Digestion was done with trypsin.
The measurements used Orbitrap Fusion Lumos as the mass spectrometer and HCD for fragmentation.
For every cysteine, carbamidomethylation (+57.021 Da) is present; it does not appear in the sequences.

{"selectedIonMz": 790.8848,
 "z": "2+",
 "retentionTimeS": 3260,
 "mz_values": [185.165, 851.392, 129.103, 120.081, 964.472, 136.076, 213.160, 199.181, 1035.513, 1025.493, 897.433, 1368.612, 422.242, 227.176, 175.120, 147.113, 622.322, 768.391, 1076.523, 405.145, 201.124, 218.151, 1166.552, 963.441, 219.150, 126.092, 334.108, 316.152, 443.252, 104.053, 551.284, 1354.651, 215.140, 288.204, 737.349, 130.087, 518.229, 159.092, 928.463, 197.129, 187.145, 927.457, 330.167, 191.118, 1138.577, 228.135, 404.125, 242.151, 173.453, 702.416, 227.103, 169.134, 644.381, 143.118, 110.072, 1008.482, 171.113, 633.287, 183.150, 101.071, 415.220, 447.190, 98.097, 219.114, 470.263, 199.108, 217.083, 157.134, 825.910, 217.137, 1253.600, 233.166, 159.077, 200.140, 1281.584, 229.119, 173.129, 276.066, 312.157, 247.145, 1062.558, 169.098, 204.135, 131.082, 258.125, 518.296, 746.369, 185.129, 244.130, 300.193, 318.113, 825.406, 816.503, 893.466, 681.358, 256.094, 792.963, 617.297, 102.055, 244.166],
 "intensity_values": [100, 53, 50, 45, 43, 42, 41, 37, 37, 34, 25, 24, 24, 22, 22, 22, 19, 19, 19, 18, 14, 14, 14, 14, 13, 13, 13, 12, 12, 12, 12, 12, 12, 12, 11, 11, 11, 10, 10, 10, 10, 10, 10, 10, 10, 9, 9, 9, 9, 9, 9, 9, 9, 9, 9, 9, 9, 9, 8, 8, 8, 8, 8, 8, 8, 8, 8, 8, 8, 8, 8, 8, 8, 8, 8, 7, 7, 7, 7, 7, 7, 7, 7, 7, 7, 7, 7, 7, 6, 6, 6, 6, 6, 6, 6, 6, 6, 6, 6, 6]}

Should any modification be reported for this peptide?
None to report.

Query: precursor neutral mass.
It is 1579.755 Da, since (m/z − 1.00728) × 2 gives that value.

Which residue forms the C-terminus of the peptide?
Lysine (K)

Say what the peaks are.
- imm. E, 102.055
- imm. M, 104.053
- imm. F, 120.081
- y1-H2O, 129.103
- y1-NH3, 130.087
- y1, 147.113
- a2, 185.165
- y2-H2O, 200.140
- y2-NH3, 201.124
- b2, 213.160
- y2, 218.151
- b3, 300.193
- internal LSD, 316.152
- internal DMA, 318.113
- internal SDM, 334.108
- internal SDMA, 405.145
- b4, 415.220
- y4, 422.242
- internal LSDM, 447.190
- y5, 551.284
- b6, 617.297
- y6, 622.322
- y7, 737.349
- y8, 851.392
- y9, 964.472
- y10, 1035.513
- y11, 1166.552
- y12, 1281.584
- y13, 1368.612

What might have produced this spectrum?
VLSDMAINDAEGFAK, high, 99%
Probable co-eluting peptide: LLTDIQESYTELR (2+, m/z 790.91): y1 175.120, b2 227.176, y2 288.204, b4 443.252, y4 518.296, y5 681.358, y6 768.391, y7 897.433, y8 1025.493, y9 1138.577, y10 1253.600, y11 1354.651